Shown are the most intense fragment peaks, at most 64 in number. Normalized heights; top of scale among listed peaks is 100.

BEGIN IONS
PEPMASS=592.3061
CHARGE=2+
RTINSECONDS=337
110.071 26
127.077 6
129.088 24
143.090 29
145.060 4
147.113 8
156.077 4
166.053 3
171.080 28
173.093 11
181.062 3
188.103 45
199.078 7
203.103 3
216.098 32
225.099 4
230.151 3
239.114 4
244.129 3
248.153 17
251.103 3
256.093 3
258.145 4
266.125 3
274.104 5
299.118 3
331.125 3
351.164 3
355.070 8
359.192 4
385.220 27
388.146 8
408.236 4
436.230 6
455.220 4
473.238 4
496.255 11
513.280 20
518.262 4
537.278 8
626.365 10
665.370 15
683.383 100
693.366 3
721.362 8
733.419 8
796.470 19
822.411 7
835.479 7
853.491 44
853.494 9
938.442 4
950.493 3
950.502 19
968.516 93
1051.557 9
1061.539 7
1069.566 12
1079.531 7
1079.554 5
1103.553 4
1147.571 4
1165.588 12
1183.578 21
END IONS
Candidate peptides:
#1 NTN[Deamidated]GIGIQHTK | secure, 99%
Explained intensity: 64%
Cleavages seen: 9 of 10
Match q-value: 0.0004
Neutral mass: 1182.598 Da
Stretches of unproven order: H9-T10
Annotated peaks:
- 110.071: H immonium
- 147.113: y1
- 188.103: a2
- 216.098: b2
- 230.151: y2-H2O
- 239.114: internal HT
- 256.093: internal TN[Deamidated]G-H2O
- 266.125: internal QH
- 274.104: internal TN[Deamidated]G
- 331.125: b3
- 385.220: y3
- 388.146: b4
- 436.230: internal GIQH
- 496.255: y4-NH3
- 513.280: y4
- 626.365: y5
- 665.370: y6-H2O
- 683.383: y6
- 796.470: y7
- 835.479: y8-H2O
- 853.491: y8
- 950.502: y9-H2O
- 968.516: y9
- 1051.557: y10-H2O
- 1069.566: y10

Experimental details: enzyme=trypsin.